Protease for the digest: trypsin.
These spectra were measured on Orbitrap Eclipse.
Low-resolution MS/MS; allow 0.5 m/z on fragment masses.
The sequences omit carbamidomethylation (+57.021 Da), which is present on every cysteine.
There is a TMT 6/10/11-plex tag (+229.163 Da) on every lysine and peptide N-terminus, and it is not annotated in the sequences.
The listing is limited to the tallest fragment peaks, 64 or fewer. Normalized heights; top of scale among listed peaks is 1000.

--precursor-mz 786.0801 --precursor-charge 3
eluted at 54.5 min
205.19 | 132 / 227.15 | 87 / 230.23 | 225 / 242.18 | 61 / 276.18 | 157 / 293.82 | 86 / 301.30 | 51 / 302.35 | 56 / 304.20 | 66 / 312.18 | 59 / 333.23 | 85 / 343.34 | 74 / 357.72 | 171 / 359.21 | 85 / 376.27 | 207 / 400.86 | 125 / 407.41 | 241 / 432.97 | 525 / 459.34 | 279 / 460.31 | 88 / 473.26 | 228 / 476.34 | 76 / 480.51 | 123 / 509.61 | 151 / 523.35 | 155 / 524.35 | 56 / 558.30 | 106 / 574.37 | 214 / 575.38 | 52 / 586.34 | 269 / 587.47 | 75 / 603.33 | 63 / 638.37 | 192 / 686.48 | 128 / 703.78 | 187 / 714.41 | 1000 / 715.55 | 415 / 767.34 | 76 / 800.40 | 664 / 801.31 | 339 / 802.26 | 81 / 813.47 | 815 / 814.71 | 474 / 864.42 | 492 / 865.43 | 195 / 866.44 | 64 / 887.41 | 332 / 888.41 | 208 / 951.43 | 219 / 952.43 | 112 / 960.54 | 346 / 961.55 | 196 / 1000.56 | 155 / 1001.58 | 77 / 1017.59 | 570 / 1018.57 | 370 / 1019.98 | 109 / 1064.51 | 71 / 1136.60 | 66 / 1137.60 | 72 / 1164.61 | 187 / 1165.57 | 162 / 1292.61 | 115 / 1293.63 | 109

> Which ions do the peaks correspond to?
293.82 b3^2
357.72 b4^2
359.21 b1
376.27 y1
407.41 b5^2
432.97 y5^2
473.26 b2
476.34 y6^2
523.35 y2
524.35 y2 iso1
558.30 a3
586.34 b3
587.47 b3 iso1
638.37 y3
703.78 b10^2
714.41 b4
715.55 b4 iso1
767.34 y4
813.47 b5
864.42 y5
865.43 y5 iso1
951.43 y6
952.43 y6 iso1
960.54 b6
961.55 b6 iso1
1000.56 b7-NH3
1001.58 b7-NH3 iso1
1017.59 b7
1018.57 b7 iso1
1064.51 y7
1164.61 b8
1165.57 b8 iso1
1292.61 b9
1293.63 b9 iso1

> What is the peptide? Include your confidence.
ENLQVFGFQLSPEDM(+15.99)K, probability 99%

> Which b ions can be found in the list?
b1, b2, b3, b4, b5, b6, b7, b8, b9 and b10.